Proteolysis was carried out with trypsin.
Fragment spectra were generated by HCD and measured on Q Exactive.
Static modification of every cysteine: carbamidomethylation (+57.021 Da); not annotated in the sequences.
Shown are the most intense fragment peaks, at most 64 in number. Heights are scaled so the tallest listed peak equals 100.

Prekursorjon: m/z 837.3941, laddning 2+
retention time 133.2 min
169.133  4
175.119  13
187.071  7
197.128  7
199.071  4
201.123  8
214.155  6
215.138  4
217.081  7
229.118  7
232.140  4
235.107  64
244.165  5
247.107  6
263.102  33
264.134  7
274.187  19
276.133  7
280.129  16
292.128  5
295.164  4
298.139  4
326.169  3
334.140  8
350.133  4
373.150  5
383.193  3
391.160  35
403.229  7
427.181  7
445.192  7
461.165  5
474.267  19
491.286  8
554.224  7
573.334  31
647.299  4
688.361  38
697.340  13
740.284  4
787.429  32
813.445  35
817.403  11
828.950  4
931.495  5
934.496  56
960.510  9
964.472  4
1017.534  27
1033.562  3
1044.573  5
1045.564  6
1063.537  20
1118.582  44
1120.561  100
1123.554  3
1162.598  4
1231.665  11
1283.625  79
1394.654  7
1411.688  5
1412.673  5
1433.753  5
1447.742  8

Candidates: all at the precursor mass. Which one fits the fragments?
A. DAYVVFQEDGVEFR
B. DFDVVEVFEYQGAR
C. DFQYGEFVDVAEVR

DFQYGEFVDVAEVR, candidate C. Tally of matched b and y ions: 3 for A, 3 for B and 16 for C.

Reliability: very high, 99%
Marked peaks: 175.119 [y1], 274.187 [y2], 403.229 [y3], 474.267 [y4], 573.334 [y5], 688.361 [y6], 787.429 [y7], 934.496 [y8], 1063.537 [y9], 1120.561 [y10], 1283.625 [y11], 1411.688 [y12], 263.102 [b2], 391.160 [b3], 554.224 [b4], 740.284 [b6], 1394.654 [y12-NH3], 697.340 [y12-H2O²⁺], 373.150 [b3-H2O], 235.107 [a2], 187.071 [internal GE], 201.123 [internal EV-CO], 229.118 [internal EV], 264.134 [internal QY-CO], 276.133 [internal FQ], 292.128 [internal QY], 334.140 [internal GEF], 350.133 [internal YGE]